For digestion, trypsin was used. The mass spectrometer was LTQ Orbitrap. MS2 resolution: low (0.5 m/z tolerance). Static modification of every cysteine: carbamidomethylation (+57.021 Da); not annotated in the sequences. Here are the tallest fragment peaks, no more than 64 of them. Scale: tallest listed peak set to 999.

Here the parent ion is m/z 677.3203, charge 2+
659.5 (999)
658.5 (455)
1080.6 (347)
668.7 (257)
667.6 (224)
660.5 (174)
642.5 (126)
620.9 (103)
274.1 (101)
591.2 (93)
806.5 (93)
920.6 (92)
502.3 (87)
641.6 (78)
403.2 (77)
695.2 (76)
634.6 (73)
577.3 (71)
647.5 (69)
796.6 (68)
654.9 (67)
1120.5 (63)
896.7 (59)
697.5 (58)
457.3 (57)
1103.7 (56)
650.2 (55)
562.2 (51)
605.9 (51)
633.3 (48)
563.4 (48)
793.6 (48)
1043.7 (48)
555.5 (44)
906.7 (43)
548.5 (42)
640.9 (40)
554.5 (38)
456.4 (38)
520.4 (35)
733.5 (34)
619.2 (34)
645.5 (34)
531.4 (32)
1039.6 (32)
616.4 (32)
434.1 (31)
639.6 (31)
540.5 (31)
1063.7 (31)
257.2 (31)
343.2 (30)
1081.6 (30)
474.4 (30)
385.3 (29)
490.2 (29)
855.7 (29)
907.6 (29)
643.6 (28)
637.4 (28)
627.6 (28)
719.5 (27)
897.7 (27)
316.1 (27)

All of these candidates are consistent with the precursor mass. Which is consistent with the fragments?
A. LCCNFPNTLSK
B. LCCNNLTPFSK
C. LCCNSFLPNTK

A, which is LCCNFPNTLSK. How many b and y ions does each candidate match? 14 for A, 10 for B and 10 for C.

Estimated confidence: 99%
Identified fragments:
ion	m/z
b(2)	274.1
b(3)	434.1
a(4)	520.4
b(4)-NH3	531.4
y(10)++	620.9
y(6)-NH3	642.5
y(6)-NH3 isotope	643.6
y(6)	659.5
y(6) isotope	660.5
precursor-H2O++	668.7
b(5)	695.2
y(7)	806.5
y(8)	920.6
y(9)	1080.6
y(9) isotope	1081.6
b(9)-NH3	1103.7
b(9)	1120.5